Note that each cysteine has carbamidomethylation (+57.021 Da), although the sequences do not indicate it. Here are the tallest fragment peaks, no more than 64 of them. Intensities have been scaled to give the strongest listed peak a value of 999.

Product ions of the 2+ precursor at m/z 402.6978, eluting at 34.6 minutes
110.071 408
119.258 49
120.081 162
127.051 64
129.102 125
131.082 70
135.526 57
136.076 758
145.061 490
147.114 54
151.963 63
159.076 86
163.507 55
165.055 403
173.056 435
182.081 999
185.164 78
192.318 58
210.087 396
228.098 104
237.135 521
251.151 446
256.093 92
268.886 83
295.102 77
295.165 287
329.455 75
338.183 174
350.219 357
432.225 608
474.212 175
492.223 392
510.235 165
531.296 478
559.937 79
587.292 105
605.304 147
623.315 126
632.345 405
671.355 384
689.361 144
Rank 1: N[Deamidated]GTVHLY (0.99)
Modifications: deamidation on N1; Theoretical neutral mass: 803.3814 Da; Bonds covered: 6 of 6; Protein: Suppressor of cytokine signaling 2 (SOCS2, O14508); Organism: Homo sapiens; Measured neutral mass: 803.381 Da
Annotation: 182.081: y1+, 295.165: y2+, 432.225: y3+, 531.296: y4+, 632.345: y5+, 689.361: y6+, 173.056: b2+, 510.235: b5+, 623.315: b6+, 671.355: y6-H2O+, 256.093: b3-H2O+, 492.223: b5-H2O+, 605.304: b6-H2O+, 145.061: a2+, 131.082: int. GT-CO, 159.076: int. GT, 237.135: int. VH, 251.151: int. HL, 338.183: int. TVH, 350.219: int. VHL, 110.071: immonium H, 136.076: immonium Y

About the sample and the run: Origin (species): Homo sapiens. The technique used to fragment the peptides was HCD.